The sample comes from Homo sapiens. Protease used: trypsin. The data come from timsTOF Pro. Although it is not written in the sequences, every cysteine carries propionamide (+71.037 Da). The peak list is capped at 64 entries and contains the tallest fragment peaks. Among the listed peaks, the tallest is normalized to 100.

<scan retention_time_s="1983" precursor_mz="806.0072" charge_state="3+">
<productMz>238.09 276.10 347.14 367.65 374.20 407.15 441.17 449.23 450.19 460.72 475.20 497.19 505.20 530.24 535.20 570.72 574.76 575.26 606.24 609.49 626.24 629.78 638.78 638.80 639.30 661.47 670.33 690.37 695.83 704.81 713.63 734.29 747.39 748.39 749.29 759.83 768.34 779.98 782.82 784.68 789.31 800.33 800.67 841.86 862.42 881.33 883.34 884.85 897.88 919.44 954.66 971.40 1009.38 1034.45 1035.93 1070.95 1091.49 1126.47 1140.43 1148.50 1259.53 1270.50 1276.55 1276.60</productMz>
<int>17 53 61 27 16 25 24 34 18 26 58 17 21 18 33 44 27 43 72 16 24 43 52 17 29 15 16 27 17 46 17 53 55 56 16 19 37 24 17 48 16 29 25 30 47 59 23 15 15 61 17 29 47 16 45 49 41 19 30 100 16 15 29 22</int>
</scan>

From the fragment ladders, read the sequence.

The precursor ion (m/z 806.0072, charge 3+) has a neutral mass of 2415.000 Da.

The y ladder begins at 19.018 (water plus a proton) and is read from the C-terminus:
y(n) 449.23: +430.21 = a gap of unknown composition
y(n) 690.37: +241.14 = a gap that fits L/I + Q (order open)
y(n) 747.39: +57.02 = G
y(n) 862.42: +115.03 = D
y(n) 919.44: +57.02 = G
y(n) 1034.45: +115.01 = D
y(n) 1091.49: +57.04 = G
y(n) 1148.50: +57.01 = G
y(n) 1276.55: +128.05 = Q
MH+ exceeds the last y ion by 1139.46, corresponding to a gap of unknown composition

Here is the b series, read from the N-terminus and starting from a proton (1.007):
b2 276.10: +275.09 = a gap that fits C(+71.04) + T, or M(+15.99) + Q (order open)
b3 347.14: +71.04 = A
b4 475.20: +128.06 = Q
b5 606.24: +131.04 = M
b6 734.29: +128.05 = Q
b7 881.33: +147.04 = M(+15.99)
b8 1009.38: +128.05 = Q
b9 1140.43: +131.05 = M

That gives {275.09}AQMQM(ox)QMQGGDGDG{241.14}{430.21}; these steps do not settle the rest.

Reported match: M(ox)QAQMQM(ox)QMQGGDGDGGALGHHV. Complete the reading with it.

275.09 Da is M(ox)Q, whose residues add up to 275.094.
241.14 Da is GAL, whose residues add up to 241.143.
430.21 Da is GHHV, whose residues add up to 430.208.
Its calculated mass is 2414.982 Da, and the precursor gives 2415.000.

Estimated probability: 98%
Assignments: 449.23 (y4), 690.37 (y7), 747.39 (y8), 374.20 (y8++), 862.42 (y9), 919.44 (y10), 1034.45 (y11), 1091.49 (y12), 1148.50 (y13), 574.76 (y13++), 1276.55 (y14), 638.78 (y14++), 768.34 (y16++), 841.86 (y17++), 971.40 (y19++), 1070.95 (y21++), 276.10 (b2), 347.14 (b3), 475.20 (b4), 606.24 (b5), 734.29 (b6), 881.33 (b7), 1009.38 (b8), 1140.43 (b9), 1259.53 (y14-NH3), 629.78 (y14-H2O++), 759.83 (y16-NH3++), 1126.47 (y22-NH3++), 800.33 (parent-NH3+++), 535.20 (int QMQM(ox))